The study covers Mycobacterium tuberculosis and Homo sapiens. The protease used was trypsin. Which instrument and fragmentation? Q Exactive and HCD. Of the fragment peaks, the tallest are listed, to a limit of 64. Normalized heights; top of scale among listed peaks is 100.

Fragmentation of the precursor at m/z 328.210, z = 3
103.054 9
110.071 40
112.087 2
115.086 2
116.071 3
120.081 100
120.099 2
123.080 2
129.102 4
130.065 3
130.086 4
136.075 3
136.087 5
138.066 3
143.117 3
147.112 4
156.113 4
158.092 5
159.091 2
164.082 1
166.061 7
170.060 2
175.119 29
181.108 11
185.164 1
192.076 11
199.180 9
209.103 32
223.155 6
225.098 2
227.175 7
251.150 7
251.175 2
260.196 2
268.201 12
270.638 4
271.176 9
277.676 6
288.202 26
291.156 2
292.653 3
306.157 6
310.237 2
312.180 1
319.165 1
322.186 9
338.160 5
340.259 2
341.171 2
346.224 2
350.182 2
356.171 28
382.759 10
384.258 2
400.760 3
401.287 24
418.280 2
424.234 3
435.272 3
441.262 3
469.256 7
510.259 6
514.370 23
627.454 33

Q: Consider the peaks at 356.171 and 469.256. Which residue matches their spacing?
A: The step is 113.085; leucine or isoleucine (L/I) has residue mass 113.084 and matches it.

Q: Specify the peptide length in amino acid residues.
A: Residue count: 8.

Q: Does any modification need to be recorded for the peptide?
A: No modifications to list.

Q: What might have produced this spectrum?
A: FAHLLILR
Probability correct: 99%

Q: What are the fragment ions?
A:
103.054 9 n/a
110.071 40 immonium H
112.087 2 immonium R-NH3
115.086 2 n/a
116.071 3 n/a
120.081 100 immonium F
120.099 2 n/a
123.080 2 n/a
129.102 4 n/a
130.065 3 n/a
130.086 4 n/a
136.075 3 n/a
136.087 5 n/a
138.066 3 n/a
143.117 3 n/a
147.112 4 n/a
156.113 4 n/a
158.092 5 y(1)-NH3
159.091 2 n/a
164.082 1 n/a
166.061 7 n/a
170.060 2 n/a
175.119 29 y(1)
181.108 11 internal AH-CO
185.164 1 n/a
192.076 11 n/a
199.180 9 internal LL-CO
209.103 32 internal AH
223.155 6 internal HL-CO
225.098 2 n/a
227.175 7 internal LL
251.150 7 internal HL
251.175 2 n/a
260.196 2 n/a
268.201 12 n/a
270.638 4 n/a
271.176 9 y(2)-NH3
277.676 6 n/a
288.202 26 y(2)
291.156 2 n/a
292.653 3 n/a
306.157 6 n/a
310.237 2 n/a
312.180 1 n/a
319.165 1 n/a
322.186 9 internal AHL
338.160 5 b(3)-H2O
340.259 2 internal LLI
341.171 2 n/a
346.224 2 n/a
350.182 2 n/a
356.171 28 b(3)
382.759 10 y(6)++
384.258 2 y(3)-NH3
400.760 3 n/a
401.287 24 y(3)
418.280 2 y(7)++
424.234 3 n/a
435.272 3 internal AHLL
441.262 3 a(4)
469.256 7 b(4)
510.259 6 n/a
514.370 23 y(4)
627.454 33 y(5)

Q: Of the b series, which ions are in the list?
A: b3 and b4.

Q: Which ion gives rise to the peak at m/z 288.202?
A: The ion y(2) accounts for m/z 288.202: the last 2 residues (LR), charge 1+.